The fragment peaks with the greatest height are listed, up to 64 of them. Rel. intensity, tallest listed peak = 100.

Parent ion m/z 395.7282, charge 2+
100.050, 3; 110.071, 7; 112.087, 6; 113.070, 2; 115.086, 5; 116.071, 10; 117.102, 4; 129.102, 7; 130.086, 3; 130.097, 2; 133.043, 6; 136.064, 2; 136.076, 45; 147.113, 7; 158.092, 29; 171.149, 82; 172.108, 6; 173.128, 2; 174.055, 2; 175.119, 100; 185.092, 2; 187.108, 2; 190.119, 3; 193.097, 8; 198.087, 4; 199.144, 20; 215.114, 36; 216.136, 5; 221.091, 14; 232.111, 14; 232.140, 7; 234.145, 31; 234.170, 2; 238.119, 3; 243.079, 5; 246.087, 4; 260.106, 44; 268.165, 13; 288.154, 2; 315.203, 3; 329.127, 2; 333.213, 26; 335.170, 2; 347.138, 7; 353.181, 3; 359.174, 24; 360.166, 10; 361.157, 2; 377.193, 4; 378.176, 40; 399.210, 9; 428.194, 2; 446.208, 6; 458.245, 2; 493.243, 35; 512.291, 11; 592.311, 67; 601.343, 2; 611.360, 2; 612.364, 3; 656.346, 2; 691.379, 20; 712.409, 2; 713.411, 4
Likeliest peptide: VVVC[+57.0215]VSK, 99%
Mass error: -0.0 ppm
Intensity explained: 42%
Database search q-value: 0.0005
Assigned peaks: 171.149 is a2 | 592.311 is y5 | 493.243 is y4 | 234.145 is y2 | 333.213 is y3 | 359.174 is int(VVC[+57.0215]) | 691.379 is y6 | 199.144 is b2 | 129.102 is y1-H2O | 147.113 is y1 | 347.138 is int(C[+57.0215]VS) | 446.208 is int(VC[+57.0215]VS) | 133.043 is Imm-C(cam) | 216.136 is y2-H2O | 238.119 is y4-H2O²⁺ | 130.086 is y1-NH3 | 315.203 is y3-H2O | 458.245 is b4 | 329.127 is int(C[+57.0215]VS-H2O)

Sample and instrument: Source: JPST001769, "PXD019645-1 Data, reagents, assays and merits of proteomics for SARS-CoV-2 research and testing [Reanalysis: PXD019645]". The protease used was trypsin. Data were collected on Orbitrap Fusion Lumos.